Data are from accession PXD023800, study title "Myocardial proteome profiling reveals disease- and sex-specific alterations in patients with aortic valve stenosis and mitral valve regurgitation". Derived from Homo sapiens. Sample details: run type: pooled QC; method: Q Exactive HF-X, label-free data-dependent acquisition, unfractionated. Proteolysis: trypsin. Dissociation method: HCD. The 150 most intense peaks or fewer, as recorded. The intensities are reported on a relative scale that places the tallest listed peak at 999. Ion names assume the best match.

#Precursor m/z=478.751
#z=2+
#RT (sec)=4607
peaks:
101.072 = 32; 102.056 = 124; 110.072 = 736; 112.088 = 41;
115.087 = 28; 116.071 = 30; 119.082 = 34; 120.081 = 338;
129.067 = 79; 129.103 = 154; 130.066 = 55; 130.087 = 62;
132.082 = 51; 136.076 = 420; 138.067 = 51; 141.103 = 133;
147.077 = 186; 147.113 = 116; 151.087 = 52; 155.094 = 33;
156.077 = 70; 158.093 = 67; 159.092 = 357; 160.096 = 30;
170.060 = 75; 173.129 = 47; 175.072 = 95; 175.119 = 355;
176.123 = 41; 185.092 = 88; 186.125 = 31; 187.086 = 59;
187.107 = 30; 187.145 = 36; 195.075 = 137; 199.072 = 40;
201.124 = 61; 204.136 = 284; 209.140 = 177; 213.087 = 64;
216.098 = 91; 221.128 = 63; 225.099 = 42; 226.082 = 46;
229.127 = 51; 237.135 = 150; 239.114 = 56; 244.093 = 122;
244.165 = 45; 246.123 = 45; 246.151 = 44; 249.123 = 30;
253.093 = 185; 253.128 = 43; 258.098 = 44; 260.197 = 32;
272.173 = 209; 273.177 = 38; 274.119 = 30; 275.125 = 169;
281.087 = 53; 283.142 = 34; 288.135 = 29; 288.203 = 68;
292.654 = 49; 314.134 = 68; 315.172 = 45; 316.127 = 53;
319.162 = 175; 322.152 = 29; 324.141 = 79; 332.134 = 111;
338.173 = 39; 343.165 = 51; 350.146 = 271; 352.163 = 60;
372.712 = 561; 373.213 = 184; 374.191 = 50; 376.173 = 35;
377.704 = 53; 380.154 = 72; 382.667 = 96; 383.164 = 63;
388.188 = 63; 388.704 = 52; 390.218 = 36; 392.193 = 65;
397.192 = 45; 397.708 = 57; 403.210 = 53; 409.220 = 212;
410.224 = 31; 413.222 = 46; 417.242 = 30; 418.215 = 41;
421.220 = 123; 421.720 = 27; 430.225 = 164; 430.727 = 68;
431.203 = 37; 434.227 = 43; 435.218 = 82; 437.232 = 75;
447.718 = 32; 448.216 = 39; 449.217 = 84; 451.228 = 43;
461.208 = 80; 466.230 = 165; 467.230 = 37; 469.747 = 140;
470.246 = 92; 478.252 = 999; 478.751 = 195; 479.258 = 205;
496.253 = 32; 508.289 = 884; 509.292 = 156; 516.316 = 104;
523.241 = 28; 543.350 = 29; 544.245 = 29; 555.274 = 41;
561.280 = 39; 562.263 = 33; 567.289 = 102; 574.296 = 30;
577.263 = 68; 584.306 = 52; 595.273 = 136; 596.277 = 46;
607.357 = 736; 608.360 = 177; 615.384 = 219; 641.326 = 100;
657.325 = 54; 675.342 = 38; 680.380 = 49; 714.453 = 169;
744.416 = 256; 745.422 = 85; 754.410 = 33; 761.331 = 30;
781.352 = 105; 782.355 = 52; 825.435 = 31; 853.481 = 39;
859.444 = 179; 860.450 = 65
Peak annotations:
- y1+ +R, 175.12
- y3+ +YA, 409.22
- y4+ +V, 508.29
- y5+ +V, 607.36
- y6+ +H, 744.42
- y6++, 372.71
- y7+ +D, 859.44
- y7++, 430.23
- b2+ +PD, 213.09
- b3+ +H, 350.15
- b4+ +V, 449.22
- y1-NH3+, 158.09
- y2-NH3+, 229.13
- y3-NH3+, 392.19
- y7-H2O++, 421.22
- b2-H2O+, 195.08
- b3-H2O+, 332.13
- b4-H2O+, 431.20
- a2+, 185.09
- a3+, 322.15
- prec-H2O++, 469.75
- prec++, 478.75
- internal HV-CO, 209.14
- internal DH-CO, 225.10
- internal HV, 237.14
- internal DH, 253.09
- internal DHV, 352.16
- internal DHVV, 451.23
- immonium H, 110.07
- immonium R-NH3, 112.09
- immonium Y, 136.08
- y1+ M+1, 176.12
- y6++ M+1, 373.21
- y3+ M+1, 410.22
- y7-H2O++ M+1, 421.72
- y7++ M+1, 430.73
- prec-H2O++ M+1, 470.25
- prec++ M+1, 479.26
- y4+ M+1, 509.29
- y5+ M+1, 608.36
- y6+ M+1, 745.42
- y7+ M+1, 860.45
Best candidate: PDHVVYAR
Posterior probability: 99%
Modifications: none
Chemical formula: C43H65N13O12
Monoisotopic mass: 955.4876 Da
Share of listed intensity explained: 47%
Backbone bonds with an ion: 6 of 7
Source protein: Caveolae-associated protein 1 (CAVIN1, Q6NZI2)
Taxon: Homo sapiens
Peptide ends: one end was not made by the enzyme